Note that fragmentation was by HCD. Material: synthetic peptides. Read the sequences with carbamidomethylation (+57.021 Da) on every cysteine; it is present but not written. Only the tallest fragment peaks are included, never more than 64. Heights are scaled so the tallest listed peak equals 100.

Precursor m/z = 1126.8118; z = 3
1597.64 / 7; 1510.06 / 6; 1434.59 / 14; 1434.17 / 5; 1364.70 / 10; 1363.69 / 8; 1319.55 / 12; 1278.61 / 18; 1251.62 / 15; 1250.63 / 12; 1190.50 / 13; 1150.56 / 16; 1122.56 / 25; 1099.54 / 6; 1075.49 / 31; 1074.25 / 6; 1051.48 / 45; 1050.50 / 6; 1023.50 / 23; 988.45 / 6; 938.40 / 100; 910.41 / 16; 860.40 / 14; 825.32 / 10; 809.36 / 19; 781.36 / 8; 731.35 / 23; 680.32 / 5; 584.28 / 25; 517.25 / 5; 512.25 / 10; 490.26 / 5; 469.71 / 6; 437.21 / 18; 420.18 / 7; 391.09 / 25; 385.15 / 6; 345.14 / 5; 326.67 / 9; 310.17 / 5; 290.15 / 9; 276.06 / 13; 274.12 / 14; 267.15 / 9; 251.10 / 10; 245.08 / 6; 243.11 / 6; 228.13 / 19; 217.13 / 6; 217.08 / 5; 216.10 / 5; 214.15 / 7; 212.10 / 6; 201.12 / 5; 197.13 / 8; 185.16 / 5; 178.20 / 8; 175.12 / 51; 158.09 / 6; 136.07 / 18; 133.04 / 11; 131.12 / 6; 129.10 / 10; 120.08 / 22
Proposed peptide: LCRSYEEIVQLCDDYDEDSQEFFFDR
Reliability: confident, 99%
Other contenders: nothing close
PTMs: only the fixed ones
Molecular formula: C146H208N36O53S2
Monoisotopic mass: 3377.4129 Da
Error: +0.2 ppm
Matched intensity: 81%
Bond coverage: 20 of 25
Observed mass: 3377.414 Da
Order taken from the database: L1-C2, R3-S4, L11-D14
Labelled peaks:
- y1, 175.12
- y2, 290.15
- y3, 437.21
- y4, 584.28
- y5, 731.35
- y6, 860.40
- y7, 988.45
- y8, 1075.49
- y9, 1190.50
- y10, 1319.55
- y11, 1434.59
- y12, 1597.64
- b2, 274.12
- b4, 517.25
- b5, 680.32
- b6, 809.36
- b7, 938.40
- b7²⁺, 469.71
- b8, 1051.48
- b9, 1150.56
- b10, 1278.61
- y1-NH3, 158.09
- y3-NH3, 420.18
- a6, 781.36
- a7, 910.41
- a8, 1023.50
- a9, 1122.56
- a10, 1250.63
- int SQ, 216.10
- int DE-CO, 217.08
- int VQ, 228.13
- int DE, 245.08
- int SY, 251.10
- int CD, 276.06
- int SQE, 345.14
- int CDD, 391.09
- immonium F, 120.08
- immonium C(cam), 133.04
- immonium Y, 136.07
- a10 13C, 1251.62